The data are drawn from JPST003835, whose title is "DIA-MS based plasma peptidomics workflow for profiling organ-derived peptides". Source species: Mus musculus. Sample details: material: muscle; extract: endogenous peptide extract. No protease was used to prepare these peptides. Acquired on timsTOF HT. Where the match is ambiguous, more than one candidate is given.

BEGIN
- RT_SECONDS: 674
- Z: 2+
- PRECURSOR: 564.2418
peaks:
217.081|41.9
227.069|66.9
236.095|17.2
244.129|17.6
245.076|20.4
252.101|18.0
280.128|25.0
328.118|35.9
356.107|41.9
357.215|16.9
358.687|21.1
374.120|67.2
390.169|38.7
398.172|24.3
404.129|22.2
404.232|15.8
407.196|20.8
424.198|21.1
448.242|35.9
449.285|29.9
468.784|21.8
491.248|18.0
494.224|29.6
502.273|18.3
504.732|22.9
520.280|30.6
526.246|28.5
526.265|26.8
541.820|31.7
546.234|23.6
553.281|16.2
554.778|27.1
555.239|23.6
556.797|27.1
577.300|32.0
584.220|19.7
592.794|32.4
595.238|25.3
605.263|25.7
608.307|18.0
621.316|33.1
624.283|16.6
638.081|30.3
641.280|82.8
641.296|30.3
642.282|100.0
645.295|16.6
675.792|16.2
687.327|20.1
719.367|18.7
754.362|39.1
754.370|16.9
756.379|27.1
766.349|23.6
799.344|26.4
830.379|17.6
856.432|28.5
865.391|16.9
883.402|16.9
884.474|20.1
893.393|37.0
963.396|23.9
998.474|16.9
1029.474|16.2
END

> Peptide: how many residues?
Peptide length = 9 residues.

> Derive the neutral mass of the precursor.
That works out to 1126.469 Da: (m/z − 1.00728) × 2.

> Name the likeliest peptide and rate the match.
{"EDELDKYSE": "99%"}

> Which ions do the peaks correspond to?
217.081 -> a2; 227.069 -> b2-H2O; 245.076 -> b2; 356.107 -> b3-H2O; 357.215 -> LDK internal; 374.120 -> b3; 494.224 -> DKYS internal; 520.280 -> LDKY internal; 526.246 -> y4; 555.239 -> precursor-H2O(2+); 584.220 -> b5-H2O; 641.280 -> y5; 754.362 -> y6; 865.391 -> y7-H2O; 883.402 -> y7; 893.393 -> b7; 963.396 -> b8-NH3